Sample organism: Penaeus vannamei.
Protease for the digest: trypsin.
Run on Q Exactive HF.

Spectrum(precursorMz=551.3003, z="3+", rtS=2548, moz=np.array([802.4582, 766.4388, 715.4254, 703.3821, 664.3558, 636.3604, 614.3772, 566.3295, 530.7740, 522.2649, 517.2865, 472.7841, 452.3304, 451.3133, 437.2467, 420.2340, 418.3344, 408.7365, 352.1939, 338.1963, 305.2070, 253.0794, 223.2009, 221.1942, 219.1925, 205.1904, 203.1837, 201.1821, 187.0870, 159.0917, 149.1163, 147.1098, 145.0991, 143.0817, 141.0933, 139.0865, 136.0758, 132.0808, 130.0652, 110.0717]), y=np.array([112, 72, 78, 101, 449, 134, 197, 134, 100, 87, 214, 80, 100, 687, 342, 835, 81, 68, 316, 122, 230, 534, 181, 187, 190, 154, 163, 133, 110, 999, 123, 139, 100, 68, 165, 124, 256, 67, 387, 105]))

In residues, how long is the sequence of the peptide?
Peptide length = 8 residues.

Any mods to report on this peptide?
Yes. Mods: an iTRAQ 8-plex tag on the N-terminus and an iTRAQ 8-plex tag on K8.

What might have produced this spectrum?
(+304.21)-DPFWSTYK(+304.21)
Confidence in the match: secure, 99%

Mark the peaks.
immonium W	159.09
b1	420.23
y1	451.31
b3	664.36
immonium Y	136.08
b2	517.29
y2	614.38
a3	636.36
y4	802.46
y3	715.43